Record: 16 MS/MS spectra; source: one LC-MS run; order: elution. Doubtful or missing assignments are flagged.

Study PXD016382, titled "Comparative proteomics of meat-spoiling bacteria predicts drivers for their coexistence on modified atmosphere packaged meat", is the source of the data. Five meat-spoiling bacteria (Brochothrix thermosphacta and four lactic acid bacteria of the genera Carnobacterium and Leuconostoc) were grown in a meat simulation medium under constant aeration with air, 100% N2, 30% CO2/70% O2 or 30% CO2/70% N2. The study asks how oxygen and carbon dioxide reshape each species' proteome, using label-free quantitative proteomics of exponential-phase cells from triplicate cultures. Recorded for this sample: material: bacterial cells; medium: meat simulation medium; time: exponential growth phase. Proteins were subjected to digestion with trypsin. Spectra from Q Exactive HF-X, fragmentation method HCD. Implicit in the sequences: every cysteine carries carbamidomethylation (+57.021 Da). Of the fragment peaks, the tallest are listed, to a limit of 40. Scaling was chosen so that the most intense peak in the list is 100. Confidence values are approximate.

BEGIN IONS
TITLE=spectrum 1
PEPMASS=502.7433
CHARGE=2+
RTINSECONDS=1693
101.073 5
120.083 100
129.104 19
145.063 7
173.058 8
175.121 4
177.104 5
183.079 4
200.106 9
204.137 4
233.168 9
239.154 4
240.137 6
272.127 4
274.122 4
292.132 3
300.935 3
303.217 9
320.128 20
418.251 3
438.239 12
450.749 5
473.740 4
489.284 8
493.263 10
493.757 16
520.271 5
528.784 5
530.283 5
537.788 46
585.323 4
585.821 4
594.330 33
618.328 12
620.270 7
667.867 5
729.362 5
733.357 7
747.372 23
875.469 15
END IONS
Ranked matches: {"DGVITN(deam)DNR": "very weak", "DGVITNDN(deam)R": "very weak"}
Too few site-determining ions to place the modification firmly.
Explained peaks (first sequence):
- 175.121: y1
- 620.270: y5
- 733.357: y6
- 173.058: b2
- 272.127: b3
- 145.063: a2

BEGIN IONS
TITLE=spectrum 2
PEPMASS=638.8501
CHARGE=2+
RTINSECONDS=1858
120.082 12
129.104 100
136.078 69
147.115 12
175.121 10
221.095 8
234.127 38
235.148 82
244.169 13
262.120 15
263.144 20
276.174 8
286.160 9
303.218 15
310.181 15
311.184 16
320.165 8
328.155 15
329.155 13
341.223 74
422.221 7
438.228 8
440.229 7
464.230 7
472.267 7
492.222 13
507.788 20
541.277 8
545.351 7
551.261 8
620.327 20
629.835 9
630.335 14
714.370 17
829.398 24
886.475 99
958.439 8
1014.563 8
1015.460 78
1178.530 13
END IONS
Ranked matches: {"NFKPEDIEKR picked at isotope +1": "very strong"}
PTMs: none
Formula: C56H90N16O18
Explained intensity: 27%
Organism: Carnobacterium maltaromaticum
Order not shown by the fragments: N1-F2, P4-D6, I7-E8
Explained peaks:
- 175.121: y1
- 303.218: y2
- 545.351: y4
- 886.475: y7
- 1014.563: y8
- 507.788: y8^2+
- 262.120: b2
- 234.127: a2
- 629.835: prec-NH3^2+
- 120.082: F immonium
- 630.335: prec-NH3^2+ isotope

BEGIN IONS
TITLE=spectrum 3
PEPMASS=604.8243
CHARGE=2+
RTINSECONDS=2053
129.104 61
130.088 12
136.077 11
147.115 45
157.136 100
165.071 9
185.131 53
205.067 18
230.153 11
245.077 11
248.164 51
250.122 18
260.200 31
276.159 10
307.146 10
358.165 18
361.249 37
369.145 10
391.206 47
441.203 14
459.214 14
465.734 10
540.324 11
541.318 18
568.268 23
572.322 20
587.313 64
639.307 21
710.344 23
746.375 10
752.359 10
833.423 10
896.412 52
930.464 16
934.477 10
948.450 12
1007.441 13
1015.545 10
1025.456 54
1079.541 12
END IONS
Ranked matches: {"KDVLTM(ox)EDLK picked at isotope +1": "strong"}
PTMs: oxidation on M6
Formula: C51H90N12O19S
Explained intensity: 29%
Order not shown by the fragments: D2-L4, T5-E7
Explained peaks:
- 147.115: y1
- 260.200: y2
- 752.359: y6
- 1079.541: y9
- 833.423: b7
- 948.450: b8
- 129.104: y1-H2O
- 130.088: y1-NH3
- 587.313: y5-CH4SO
- 1015.545: y9-CH4SO
- 572.322: prec-CH4SO^2+

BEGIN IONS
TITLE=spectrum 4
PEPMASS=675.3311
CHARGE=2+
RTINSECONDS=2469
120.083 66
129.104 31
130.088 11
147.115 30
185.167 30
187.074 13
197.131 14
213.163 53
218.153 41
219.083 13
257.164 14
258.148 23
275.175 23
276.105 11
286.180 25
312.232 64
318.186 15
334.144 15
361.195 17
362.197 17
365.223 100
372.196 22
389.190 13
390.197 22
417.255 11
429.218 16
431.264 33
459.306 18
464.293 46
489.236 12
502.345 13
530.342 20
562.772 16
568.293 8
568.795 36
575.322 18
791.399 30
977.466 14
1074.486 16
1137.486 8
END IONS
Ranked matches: {"QLMGESEGKN(deam)QK": "strong"}
PTMs: deamidation on N10
Formula: C54H92N16O22S
Explained intensity: 23%
Order not shown by the fragments: Q1-M3, G4-E5, S6-E7, G8-N10
Explained peaks:
- 147.115: y1
- 275.175: y2
- 575.322: y5
- 791.399: y7
- 977.466: y9
- 489.236: y9^2+
- 129.104: y1-H2O
- 130.088: y1-NH3
- 257.164: y2-H2O
- 258.148: y2-NH3
- 372.196: y3-H2O

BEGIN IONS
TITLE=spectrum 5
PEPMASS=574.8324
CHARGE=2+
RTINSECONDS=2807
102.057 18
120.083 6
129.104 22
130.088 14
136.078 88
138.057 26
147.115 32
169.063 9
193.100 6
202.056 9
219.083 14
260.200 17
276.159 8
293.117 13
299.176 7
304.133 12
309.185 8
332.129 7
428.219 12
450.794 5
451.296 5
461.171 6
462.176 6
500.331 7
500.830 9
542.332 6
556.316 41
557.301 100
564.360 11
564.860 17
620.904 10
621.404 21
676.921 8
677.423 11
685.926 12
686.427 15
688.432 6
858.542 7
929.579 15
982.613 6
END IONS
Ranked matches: {"AM(ox)AGLVISEIK picked at isotope +1": "very strong"}
PTMs: oxidation on M2
Formula: C50H90N12O16S
Explained intensity: 23%
Order not shown by the fragments: A1-M2, G4-L5, V6-E9
Explained peaks:
- 147.115: y1
- 260.200: y2
- 688.432: y6
- 858.542: y8
- 929.579: y9
- 219.083: b2
- 129.104: y1-H2O
- 130.088: y1-NH3
- 542.332: prec-CH4SO^2+
- 102.057: E immonium

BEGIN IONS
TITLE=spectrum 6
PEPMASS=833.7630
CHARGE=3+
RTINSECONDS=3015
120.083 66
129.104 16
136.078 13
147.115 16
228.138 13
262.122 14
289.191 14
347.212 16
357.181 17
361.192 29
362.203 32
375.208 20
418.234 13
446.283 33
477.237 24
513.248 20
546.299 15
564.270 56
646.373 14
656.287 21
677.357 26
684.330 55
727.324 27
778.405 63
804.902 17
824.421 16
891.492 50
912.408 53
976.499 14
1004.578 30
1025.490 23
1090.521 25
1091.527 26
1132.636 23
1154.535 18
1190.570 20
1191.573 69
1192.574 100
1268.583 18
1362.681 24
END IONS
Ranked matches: {"HFNQEAGQLENVQLITISN(deam)NTK": "strong", "HFNQEAGQLENVQLITISNN(deam)TK": "very weak"}
Too few site-determining ions to place the modification firmly.
PTMs: deamidation on N19
Formula: C107H171N31O38
Explained intensity: 58%
Organism: Carnobacterium maltaromaticum
Order not shown by the fragments: H1-E5, G7-Q8, N19-T21
Explained peaks (first sequence):
- 147.115: y1
- 477.237: y4
- 564.270: y5
- 677.357: y6
- 778.405: y7
- 891.492: y8
- 1004.578: y9
- 1132.636: y10
- 656.287: b5
- 727.324: b6
- 912.408: b8
- 1025.490: b9
- 513.248: b9^2+
- 1154.535: b10
- 1268.583: b11
- 684.330: b12^2+
- 804.902: b14^2+
- 129.104: y1-H2O
- 228.138: int(VQ)
- 262.122: int(FN)
- 357.181: int(LEN)
- 120.083: F immonium

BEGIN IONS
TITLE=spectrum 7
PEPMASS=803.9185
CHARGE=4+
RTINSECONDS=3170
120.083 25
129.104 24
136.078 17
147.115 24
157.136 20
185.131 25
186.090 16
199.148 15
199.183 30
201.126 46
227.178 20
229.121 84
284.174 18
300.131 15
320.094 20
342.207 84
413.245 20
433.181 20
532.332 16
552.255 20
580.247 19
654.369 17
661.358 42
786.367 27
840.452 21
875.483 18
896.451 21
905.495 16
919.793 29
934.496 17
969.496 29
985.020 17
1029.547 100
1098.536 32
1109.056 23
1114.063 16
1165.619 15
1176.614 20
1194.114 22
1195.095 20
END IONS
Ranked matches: {"IDILANNAGISSDKGLETTTVQ(deam)EWELQHK picked at isotope +1": "strong"}
PTMs: deamidation on Q22
Formula: C139H223N37O50
Explained intensity: 44%
Organism: Carnobacterium maltaromaticum
Order not shown by the fragments: I1-D2, A5-A8, G9-I10, S11-V21, E25-Q27
Explained peaks:
- 147.115: y1
- 284.174: y2
- 654.369: y5
- 840.452: y6
- 969.496: y7
- 1098.536: y8
- 1109.056: y19^2+
- 1194.114: y21^2+
- 919.793: y25^3+
- 229.121: b2
- 342.207: b3
- 129.104: y1-H2O
- 201.126: a2
- 413.245: int(DILA)

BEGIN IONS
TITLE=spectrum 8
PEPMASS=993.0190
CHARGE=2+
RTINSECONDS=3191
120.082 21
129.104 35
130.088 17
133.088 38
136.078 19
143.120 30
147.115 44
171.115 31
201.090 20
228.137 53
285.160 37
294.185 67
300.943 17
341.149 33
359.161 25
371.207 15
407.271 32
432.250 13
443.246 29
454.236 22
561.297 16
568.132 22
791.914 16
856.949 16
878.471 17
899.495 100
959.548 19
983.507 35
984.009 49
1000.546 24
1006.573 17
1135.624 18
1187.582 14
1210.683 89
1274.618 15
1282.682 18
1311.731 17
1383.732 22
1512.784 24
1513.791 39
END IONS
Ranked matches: {"VQGWSDTPLTPAGIEGVEK picked at isotope +1": "very strong"}
PTMs: none
Formula: C88H138N22O30
Explained intensity: 53%
Organism: Carnobacterium maltaromaticum
Order not shown by the fragments: V1-Q2, S5-D6, P8-L9, P11-I14, G16-E18
Explained peaks:
- 147.115: y1
- 432.250: y4
- 561.297: y5
- 899.495: y9
- 1000.546: y10
- 1210.683: y12
- 1311.731: y13
- 1513.791: y15
- 228.137: b2
- 285.160: b3
- 129.104: y1-H2O
- 130.088: y1-NH3
- 983.507: prec-H2O^2+
- 984.009: prec-NH3^2+
- 143.120: int(GI-CO)
- 171.115: int(GI)
Probably mixed in: EAASIETFEKENEVLFK [z=2] - b2 201.090, y2 294.185, b4 359.161, y3 407.271, y7 878.471, y8 1006.573, y10 1282.682, y11 1383.732, y12 1512.784

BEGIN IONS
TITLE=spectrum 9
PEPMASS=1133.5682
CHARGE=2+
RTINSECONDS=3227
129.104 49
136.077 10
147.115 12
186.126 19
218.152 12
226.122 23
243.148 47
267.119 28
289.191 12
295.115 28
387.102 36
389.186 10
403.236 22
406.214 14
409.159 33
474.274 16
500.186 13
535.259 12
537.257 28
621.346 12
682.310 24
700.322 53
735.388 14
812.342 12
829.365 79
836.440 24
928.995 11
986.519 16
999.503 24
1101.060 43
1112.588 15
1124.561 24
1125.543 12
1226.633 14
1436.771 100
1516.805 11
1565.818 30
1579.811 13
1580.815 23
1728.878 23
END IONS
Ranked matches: {"MYNKYEPLNLYTNFANAAK picked at isotope +1": "very strong"}
PTMs: none
Formula: C104H153N25O30S
Explained intensity: 78%
Organism: Carnobacterium maltaromaticum
Order not shown by the fragments: M1-Y2, P7-L8
Explained peaks:
- 147.115: y1
- 218.152: y2
- 289.191: y3
- 403.236: y4
- 474.274: y5
- 621.346: y6
- 735.388: y7
- 836.440: y8
- 999.503: y9
- 1112.588: y10
- 1226.633: y11
- 1436.771: y13
- 1565.818: y14
- 1728.878: y15
- 928.995: y16^2+
- 295.115: b2
- 409.159: b3
- 537.257: b4
- 700.322: b5
- 829.365: b6
- 129.104: y1-H2O
- 682.310: b5-H2O
- 812.342: b6-NH3
- 267.119: a2
- 1124.561: prec-NH3^2+
- 243.148: int(NK)
- 406.214: int(YNK)
- 535.259: int(NKYE)
- 136.077: Y immonium

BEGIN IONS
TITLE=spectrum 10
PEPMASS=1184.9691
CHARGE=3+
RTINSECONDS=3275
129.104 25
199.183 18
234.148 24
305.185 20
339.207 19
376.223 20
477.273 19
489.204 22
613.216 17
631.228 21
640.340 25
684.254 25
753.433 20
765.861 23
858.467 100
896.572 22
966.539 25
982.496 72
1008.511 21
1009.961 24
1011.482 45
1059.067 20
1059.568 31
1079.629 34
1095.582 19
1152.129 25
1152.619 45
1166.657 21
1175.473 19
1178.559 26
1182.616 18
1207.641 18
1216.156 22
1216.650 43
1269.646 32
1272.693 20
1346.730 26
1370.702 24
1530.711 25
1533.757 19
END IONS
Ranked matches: {"ILSSTTEQFIQSVNNNYQQTTEKPQIAVAAVK picked at isotope +2": "weak"}
Explained peaks:
- 896.572: y9
- 1059.067: y19^2+
- 1216.156: y22^2+
- 1272.693: y23^2+
- 1207.641: y22-NH3^2+
- 199.183: a2
- 1059.568: y19^2+ isotope
- 1216.650: y22^2+ isotope

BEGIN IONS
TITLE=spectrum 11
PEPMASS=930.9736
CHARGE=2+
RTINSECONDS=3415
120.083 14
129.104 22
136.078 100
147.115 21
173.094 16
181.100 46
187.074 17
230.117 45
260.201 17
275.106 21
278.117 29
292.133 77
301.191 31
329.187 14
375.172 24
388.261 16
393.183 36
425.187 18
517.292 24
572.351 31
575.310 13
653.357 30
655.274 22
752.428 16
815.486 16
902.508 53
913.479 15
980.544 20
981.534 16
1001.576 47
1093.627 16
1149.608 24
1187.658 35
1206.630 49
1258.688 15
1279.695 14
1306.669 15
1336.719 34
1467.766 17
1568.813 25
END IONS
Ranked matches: {"YQTMGGEIEVVYTEIK picked at isotope +1": "very strong"}
PTMs: none
Formula: C83H130N18O28S
Explained intensity: 50%
Organism: Carnobacterium maltaromaticum
Order not shown by the fragments: Y1-Q2, G6-E7, E9-V10, Y12-E14
Explained peaks:
- 147.115: y1
- 260.201: y2
- 653.357: y5
- 752.428: y6
- 980.544: y8
- 1093.627: y9
- 1279.695: y11
- 1336.719: y12
- 1467.766: y13
- 1568.813: y14
- 292.133: b2
- 393.183: b3
- 129.104: y1-H2O
- 275.106: b2-NH3
- 375.172: b3-H2O
- 187.074: int(GE)
- 230.117: int(QT)
- 136.078: Y immonium

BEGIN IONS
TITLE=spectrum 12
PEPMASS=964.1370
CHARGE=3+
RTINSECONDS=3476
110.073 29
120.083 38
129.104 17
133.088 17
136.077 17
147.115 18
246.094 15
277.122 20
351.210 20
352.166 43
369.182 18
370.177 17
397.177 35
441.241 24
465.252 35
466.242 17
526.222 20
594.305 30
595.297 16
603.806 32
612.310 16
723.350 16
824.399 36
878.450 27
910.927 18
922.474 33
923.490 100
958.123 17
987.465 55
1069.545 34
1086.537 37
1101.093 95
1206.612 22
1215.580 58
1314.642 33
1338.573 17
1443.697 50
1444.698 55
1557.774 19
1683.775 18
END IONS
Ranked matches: {"KGFGFIESEDGGDVFVHFSAIQGDGFK": "weak"}
Explained peaks:
- 147.115: y1
- 351.210: y3
- 922.474: y9
- 1069.545: y10
- 1206.612: y11
- 603.806: y11^2+
- 129.104: y1-H2O
- 595.297: y11-NH3^2+
- 465.252: int(FGFI)
- 110.073: H immonium
- 120.083: F immonium

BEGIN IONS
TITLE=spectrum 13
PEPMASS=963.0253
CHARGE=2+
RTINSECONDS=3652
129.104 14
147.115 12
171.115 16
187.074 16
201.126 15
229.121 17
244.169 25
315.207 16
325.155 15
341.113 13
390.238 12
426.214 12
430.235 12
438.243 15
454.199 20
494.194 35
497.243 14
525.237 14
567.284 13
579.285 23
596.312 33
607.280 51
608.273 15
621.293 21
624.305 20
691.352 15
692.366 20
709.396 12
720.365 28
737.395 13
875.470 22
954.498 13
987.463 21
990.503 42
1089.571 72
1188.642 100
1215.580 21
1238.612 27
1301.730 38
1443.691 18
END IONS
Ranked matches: {"VAEN(-nh3)NLIVVDALNFDAPK": "very weak", "VAENN(-nh3)LIVVDALNFDAPK": "very weak"}
Too few site-determining ions to place the modification firmly.
Explained peaks (first sequence):
- 147.115: y1
- 244.169: y2
- 315.207: y3
- 430.235: y4
- 691.352: y6
- 875.470: y8
- 990.503: y9
- 1089.571: y10
- 1188.642: y11
- 1301.730: y12
- 171.115: b2
- 624.305: b6
- 737.395: b7
- 129.104: y1-H2O
- 494.194: b5-NH3
- 607.280: b6-NH3
- 720.365: b7-NH3
- 596.312: a6
- 709.396: a7
- 954.498: prec-NH3^2+
- 187.074: int(DA)
- 325.155: int(N(-nh3)NL)
- 341.113: int(EN(-nh3)N)
- 438.243: int(N(-nh3)NLI)
- 454.199: int(EN(-nh3)NL)

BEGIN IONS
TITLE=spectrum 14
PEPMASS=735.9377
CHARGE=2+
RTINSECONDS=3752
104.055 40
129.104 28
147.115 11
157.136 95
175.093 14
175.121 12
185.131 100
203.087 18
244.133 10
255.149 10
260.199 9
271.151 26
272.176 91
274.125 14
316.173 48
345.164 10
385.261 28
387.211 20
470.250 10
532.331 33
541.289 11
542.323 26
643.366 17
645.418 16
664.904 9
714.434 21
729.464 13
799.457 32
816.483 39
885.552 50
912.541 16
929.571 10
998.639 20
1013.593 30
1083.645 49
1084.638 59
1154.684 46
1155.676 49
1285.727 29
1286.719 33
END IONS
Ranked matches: {"(carb)-VSDKIGVIENLLK": "weak"}
Explained peaks:
- 147.115: y1
- 260.199: y2
- 729.464: y6
- 885.552: y8
- 998.639: y9
- 664.904: y12^2+
- 129.104: y1-H2O
- 541.289: b10-NH3^2+

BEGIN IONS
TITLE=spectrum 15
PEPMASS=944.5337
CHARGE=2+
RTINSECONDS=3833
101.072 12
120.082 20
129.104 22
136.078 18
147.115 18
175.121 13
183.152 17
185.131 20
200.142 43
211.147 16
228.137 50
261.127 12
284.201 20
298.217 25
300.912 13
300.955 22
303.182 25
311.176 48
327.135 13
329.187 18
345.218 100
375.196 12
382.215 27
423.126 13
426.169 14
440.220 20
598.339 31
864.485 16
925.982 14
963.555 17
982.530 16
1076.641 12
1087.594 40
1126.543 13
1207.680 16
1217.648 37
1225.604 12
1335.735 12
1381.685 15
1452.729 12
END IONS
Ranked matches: {"LPNN(deam)LQMLVFSATIPTK": "moderate", "LPN(deam)NLQMLVFSATIPTK": "very weak"}
Too few site-determining ions to place the modification firmly.
Organism: Carnobacterium maltaromaticum
Explained peaks (first sequence):
- 147.115: y1
- 345.218: y3
- 864.485: y8
- 963.555: y9
- 1076.641: y10
- 1207.680: y11
- 1335.735: y12
- 211.147: b2
- 440.220: b4
- 129.104: y1-H2O
- 183.152: a2
- 101.072: Q immonium
- 120.082: F immonium

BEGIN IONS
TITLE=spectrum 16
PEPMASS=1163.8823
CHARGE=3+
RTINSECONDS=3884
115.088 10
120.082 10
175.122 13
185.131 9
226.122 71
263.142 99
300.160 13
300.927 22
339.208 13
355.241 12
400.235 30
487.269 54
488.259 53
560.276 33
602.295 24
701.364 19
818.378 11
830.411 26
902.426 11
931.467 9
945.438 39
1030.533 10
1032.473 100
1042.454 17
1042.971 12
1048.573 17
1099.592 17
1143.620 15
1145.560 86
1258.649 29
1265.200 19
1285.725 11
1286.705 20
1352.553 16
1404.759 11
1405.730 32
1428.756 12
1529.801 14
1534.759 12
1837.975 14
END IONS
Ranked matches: {"GGAPSMMFDSHFSPLQTYEFILSDEVDSPQR picked at isotope +1": "strong"}
PTMs: none
Formula: C154H226N38O51S2
Explained intensity: 56%
Organism: Carnobacterium maltaromaticum
Order not shown by the fragments: G1-S13, P14-Y18, P29-Q30
Explained peaks:
- 175.122: y1
- 400.235: y3
- 487.269: y4
- 602.295: y5
- 701.364: y6
- 830.411: y7
- 945.438: y8
- 1032.473: y9
- 1145.560: y10
- 1258.649: y11
- 1405.730: y12
- 1534.759: y13
- 1352.553: b13
- 1042.454: b19^2+
- 226.122: int(PQ)
- 339.208: int(PLQ)
- 120.082: F immonium